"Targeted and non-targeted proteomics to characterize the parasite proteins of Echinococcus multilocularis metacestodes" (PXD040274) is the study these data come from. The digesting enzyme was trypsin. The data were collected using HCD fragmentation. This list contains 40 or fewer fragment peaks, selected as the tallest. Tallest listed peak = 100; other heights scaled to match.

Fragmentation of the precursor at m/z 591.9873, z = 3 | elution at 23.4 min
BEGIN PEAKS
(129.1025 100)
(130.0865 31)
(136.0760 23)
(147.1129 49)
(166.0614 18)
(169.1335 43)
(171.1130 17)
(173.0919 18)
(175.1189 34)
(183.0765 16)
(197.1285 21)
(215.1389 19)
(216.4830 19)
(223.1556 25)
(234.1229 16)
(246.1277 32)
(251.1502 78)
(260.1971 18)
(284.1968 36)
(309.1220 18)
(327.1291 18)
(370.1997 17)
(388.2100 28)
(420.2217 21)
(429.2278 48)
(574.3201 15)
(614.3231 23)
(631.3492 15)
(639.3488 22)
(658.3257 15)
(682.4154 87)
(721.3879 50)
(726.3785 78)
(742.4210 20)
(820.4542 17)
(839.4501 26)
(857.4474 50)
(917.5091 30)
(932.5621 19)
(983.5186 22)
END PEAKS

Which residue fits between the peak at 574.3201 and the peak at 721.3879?
Gap 147.0678: phenylalanine (F), residue mass 147.0684.

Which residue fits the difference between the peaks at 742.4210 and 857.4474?
The difference is 115.0264, which corresponds to aspartate (D), residue mass 115.0269.

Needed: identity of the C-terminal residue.
Lysine, K.

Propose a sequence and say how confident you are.
IRDQTKDPVFDQALK (99%)

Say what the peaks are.
147.1129 -> y1, 260.1971 -> y2, 574.3201 -> y5, 721.3879 -> y6, 820.4542 -> y7, 917.5091 -> y8, 631.3492 -> y11 2+, 614.3231 -> b5, 742.4210 -> b6, 857.4474 -> b7, 429.2278 -> b7 2+, 129.1025 -> y1-H2O, 130.0865 -> y1-NH3, 420.2217 -> b7-H2O 2+

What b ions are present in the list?
b5, b6 and b7.

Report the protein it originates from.
Prosaposin a preproprotein (EmuJ_000733100, A0A068Y936), residues 259 to 273.

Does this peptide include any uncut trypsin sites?
Missed cleavage count: 2; located after R2 and K6.